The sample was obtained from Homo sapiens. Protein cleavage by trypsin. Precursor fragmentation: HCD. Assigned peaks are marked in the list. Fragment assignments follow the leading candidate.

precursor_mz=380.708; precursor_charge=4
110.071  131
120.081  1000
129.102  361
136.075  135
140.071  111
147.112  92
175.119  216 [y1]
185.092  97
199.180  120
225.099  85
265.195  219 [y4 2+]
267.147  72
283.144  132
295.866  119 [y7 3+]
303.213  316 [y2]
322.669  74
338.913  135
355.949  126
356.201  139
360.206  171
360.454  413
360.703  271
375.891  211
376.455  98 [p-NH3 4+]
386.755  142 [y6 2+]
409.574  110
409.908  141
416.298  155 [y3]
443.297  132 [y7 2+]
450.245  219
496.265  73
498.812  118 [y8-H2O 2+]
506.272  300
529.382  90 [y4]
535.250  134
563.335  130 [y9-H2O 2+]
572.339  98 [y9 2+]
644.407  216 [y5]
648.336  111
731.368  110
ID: QTM[Oxidation]EELKDLLKR
How sure: 0.99
Lower-ranked matches: n/a
Modified residues: oxidation on M3; Formula: C64H114N18O22S; Intensity explained: 29%; Protein: Hepatocyte growth factor-regulated tyrosine kinase substrate (HGS, O14964); Taxon: Homo sapiens; Measured neutral mass: 1518.803 Da